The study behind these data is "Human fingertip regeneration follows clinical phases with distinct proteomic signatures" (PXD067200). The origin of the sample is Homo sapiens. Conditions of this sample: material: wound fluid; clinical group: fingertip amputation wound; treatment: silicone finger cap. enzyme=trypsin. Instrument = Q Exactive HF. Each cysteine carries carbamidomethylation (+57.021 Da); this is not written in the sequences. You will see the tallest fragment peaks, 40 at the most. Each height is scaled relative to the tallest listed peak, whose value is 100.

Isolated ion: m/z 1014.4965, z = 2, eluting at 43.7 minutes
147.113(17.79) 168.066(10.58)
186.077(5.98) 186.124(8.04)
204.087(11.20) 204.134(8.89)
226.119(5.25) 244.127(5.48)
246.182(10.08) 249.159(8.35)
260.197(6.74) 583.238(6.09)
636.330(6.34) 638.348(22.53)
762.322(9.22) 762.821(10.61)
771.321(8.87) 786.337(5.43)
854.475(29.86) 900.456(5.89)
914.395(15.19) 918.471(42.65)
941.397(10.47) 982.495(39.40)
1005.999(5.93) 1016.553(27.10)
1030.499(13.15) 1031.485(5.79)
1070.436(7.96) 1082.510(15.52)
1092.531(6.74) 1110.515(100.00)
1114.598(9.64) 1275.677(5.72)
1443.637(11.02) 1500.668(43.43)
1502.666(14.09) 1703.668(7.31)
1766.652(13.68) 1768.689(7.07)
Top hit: (+26)-SGQSEDRQPVPGQQM(ox)TLK
Assignment confidence: unlikely, 35%
Explained peaks: 147.113 y1 | 260.197 y2 | 786.337 b7 | 854.475 y8-CH4SO | 900.456 y8-H2O | 914.395 b8 | 918.471 y8 | 982.495 parent-CH4SO^2 | 1110.515 b10 | 1114.598 y10